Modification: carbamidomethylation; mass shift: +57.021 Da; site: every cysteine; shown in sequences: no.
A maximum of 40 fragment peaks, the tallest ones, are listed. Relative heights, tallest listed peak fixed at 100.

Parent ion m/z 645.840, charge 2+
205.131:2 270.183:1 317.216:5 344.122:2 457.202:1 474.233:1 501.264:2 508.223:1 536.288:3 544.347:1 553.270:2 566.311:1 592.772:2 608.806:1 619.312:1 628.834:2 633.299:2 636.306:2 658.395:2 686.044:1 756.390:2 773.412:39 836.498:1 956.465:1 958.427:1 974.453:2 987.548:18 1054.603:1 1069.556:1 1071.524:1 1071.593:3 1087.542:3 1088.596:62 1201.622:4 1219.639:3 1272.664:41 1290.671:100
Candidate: AMTK(hib)DNNLLGK
Conf.: 0.90
Could also be: none close
Mods: hydroxyisobutyrylation on K4 | Elemental formula: C54H95N15O19S | Monoisotopic mass: 1289.6649 Da | Backbone bonds with an ion: 8 of 10 | Precursor neutral mass: 1289.665 Da
Ions assigned: y3+ at 317.216, y5+ at 544.347, y6+ at 658.395, y7+ at 773.412, y8+ at 987.548, y9+ at 1088.596, y10+ at 1219.639, b5+ at 633.299, b8+ at 974.453, b9+ at 1087.542, y7-NH3+ at 756.390, y9-NH3++ at 536.288, y10-H2O+ at 1201.622, b8-H2O+ at 956.465, b9-H2O+ at 1069.556, precursor+ at 1290.671, internal-DNN at 344.122, internal-DNNL at 457.202

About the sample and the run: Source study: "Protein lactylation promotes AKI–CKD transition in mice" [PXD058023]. Derived from Mus musculus. Conditions of this sample: material: kidney. Digestion: trypsin. The experiment used timsTOF Pro as its mass spectrometer. Charge deconvolution was applied to those fragments whose charge was readable.